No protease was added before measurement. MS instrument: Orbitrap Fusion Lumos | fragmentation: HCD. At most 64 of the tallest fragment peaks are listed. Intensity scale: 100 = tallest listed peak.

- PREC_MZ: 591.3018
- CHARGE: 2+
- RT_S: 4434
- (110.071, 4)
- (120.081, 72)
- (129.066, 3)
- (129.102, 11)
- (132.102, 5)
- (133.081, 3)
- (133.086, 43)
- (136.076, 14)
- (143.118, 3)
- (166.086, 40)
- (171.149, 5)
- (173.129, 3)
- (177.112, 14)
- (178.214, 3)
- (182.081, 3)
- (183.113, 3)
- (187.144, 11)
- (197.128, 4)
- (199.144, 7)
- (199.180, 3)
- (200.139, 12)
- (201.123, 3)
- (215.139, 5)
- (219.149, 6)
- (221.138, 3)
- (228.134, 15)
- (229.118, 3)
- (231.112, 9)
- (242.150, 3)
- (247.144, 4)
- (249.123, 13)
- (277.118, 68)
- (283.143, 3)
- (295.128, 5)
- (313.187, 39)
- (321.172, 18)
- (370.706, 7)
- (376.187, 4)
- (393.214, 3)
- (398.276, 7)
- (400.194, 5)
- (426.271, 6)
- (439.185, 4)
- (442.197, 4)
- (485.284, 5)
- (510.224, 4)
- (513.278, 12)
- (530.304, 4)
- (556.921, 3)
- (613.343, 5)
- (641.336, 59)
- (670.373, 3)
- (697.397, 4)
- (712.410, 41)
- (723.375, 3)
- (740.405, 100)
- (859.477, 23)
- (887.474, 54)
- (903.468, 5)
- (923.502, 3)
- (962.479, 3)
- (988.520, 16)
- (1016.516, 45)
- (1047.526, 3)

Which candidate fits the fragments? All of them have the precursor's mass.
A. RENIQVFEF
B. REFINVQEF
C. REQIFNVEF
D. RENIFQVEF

A, RENIQVFEF. The b and y ions that match come to 11 for A, 4 for B, 4 for C and 6 for D.

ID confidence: 99%
Peak annotations:
| m/z | ion |
|---|---|
| 120.081 | imm F |
| 166.086 | y(1) |
| 200.139 | internal NI-CO |
| 219.149 | internal VF-CO |
| 228.134 | internal NI |
| 242.150 | internal IQ |
| 247.144 | internal VF |
| 277.118 | y(2)-H2O |
| 295.128 | y(2) |
| 321.172 | b(5) 2+ |
| 370.706 | b(6) 2+ |
| 376.187 | internal VFE |
| 400.194 | b(3) |
| 442.197 | y(3) |
| 485.284 | a(4) |
| 513.278 | b(4) |
| 613.343 | a(5) |
| 641.336 | b(5) |
| 712.410 | a(6) |
| 723.375 | b(6)-NH3 |
| 740.405 | b(6) |
| 859.477 | a(7) |
| 887.474 | b(7) |
| 988.520 | a(8) |
| 1016.516 | b(8) |